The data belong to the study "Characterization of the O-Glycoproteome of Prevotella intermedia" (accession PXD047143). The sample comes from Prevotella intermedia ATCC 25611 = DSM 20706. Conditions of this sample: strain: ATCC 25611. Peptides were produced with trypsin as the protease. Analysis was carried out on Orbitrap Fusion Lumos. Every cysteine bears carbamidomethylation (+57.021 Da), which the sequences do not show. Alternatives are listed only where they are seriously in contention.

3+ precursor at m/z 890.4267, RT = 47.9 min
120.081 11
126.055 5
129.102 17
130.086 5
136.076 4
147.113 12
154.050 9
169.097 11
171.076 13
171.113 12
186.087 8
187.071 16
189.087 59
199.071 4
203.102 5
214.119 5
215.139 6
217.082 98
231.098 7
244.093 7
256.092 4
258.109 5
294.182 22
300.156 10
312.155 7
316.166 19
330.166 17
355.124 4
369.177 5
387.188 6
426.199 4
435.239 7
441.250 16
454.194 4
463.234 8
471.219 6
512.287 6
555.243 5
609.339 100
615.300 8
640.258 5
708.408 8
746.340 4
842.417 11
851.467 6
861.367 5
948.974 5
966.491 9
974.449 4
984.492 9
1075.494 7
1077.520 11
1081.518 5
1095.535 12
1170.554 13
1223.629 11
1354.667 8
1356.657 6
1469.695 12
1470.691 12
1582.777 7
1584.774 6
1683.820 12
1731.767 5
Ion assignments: 147.11 (y1+ +K); 294.18 (y2+ +F); 441.25 (y3+ +F); 512.29 (y4+ +A); 609.34 (y5+ +P); 708.41 (y6+ +V); 851.47 (y7+ +E[+14.0157]); 966.49 (y8+ +D); 1095.54 (y9+ +E); 1223.63 (y10+ +K); 1354.67 (y11+ +M); 1469.70 (y12+ +D); 1582.78 (y13+ +L); 1683.82 (y14+ +T); 842.42 (y14++); 948.97 (y16++ +NV); 984.49 (y17++ +A); 1077.52 (y19++ +GE); 1170.55 (y21++ +GE); 217.08 (b2+ +SE); 330.17 (b3+ +L); 387.19 (b4+ +G); 129.10 (y1-H2O+); 130.09 (y1-NH3+); 199.07 (b2-H2O+); 312.16 (b3-H2O+); 369.18 (b4-H2O+); 555.24 (b6-H2O+); 189.09 (a2+); 169.10 (int PA); 171.11 (int LG); 186.09 (int AN); 187.07 (int GE); 214.12 (int NV); 215.14 (int TL); 244.09 (int GEG); 258.11 (int GEA); 300.16 (int ELG); 316.17 (int PAF); 463.23 (int PAFF); 120.08 (immonium F); 1470.69 (y12+ isotope)
Sequence: SELGEGEANVTLDMKEDE[+14.0157]VPAFFK
Posterior probability: 90%
Modified residues: methylation on E18
Formula: C117H181N27O42S
Precursor mass error: +0.2 ppm
Explained intensity: 83%
Cleavages seen: 20 of 23
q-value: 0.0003
Precursor neutral mass: 2668.258 Da